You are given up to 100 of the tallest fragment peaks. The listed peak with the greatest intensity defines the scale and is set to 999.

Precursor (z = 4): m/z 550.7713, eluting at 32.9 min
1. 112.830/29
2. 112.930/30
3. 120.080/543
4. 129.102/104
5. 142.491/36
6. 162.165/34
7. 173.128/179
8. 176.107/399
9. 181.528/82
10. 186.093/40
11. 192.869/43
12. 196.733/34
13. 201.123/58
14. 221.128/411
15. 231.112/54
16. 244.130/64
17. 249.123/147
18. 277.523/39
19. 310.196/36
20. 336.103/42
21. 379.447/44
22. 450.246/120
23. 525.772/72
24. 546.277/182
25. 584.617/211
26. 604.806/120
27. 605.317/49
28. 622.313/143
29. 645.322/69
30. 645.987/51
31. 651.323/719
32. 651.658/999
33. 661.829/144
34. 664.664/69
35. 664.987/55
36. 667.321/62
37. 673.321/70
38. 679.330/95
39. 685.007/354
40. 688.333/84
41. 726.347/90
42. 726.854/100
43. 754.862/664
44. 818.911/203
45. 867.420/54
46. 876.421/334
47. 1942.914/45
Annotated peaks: 450.246 is y(3), 525.772 is y(8)²⁺, 604.806 is y(10)²⁺, 661.829 is y(11)²⁺, 726.347 is y(12)²⁺, 754.862 is y(13)²⁺, 818.911 is y(14)²⁺, 546.277 is y(14)³⁺, 876.421 is y(15)²⁺, 584.617 is y(15)³⁺, 622.313 is y(16)³⁺, 651.323 is y(17)³⁺, 685.007 is y(18)³⁺, 249.123 is b(2), 867.420 is y(15)-H2O²⁺, 231.112 is b(2)-H2O, 667.321 is b(13)-NH3²⁺, 221.128 is a(2), 173.128 is internal SL-CO, 201.123 is internal SL, 244.130 is internal DK, 120.080 is Imm-F, 651.658 is y(17)³⁺+i, 726.854 is y(12)²⁺+i
Proposed sequence: FTSLDKGENGTLSREDFQR
Confidence in the match: 99%
Not ruled out: nothing close
Modified residues: none | Calculated monoisotopic mass: 2199.0556 Da | Explained intensity: 79% | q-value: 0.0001 | Protein match: Calcineurin B homologous protein 1 (CHP1, Q99653) | Neutral mass: 2199.056 Da | Residues whose order the peaks leave open: G10-T11, L12-D16, F17-R19

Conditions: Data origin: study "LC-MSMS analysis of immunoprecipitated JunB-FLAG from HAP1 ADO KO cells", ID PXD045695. The sample was taken from Homo sapiens. Conditions of this sample: strain: HAP1; material: cells; genotype: ADO knockout, transfected with JUNB-FLAG plasmid; health: chronic myelogenous leukemia derived cell line; treatment: non-targeting control siRNA; dose: 25 nM siRNA; medium: IMDM; extract: JUNB-FLAG immunoprecipitation (Flag-Trap), Arg-C digest. Fragmentation: HCD; instrument: Orbitrap Eclipse.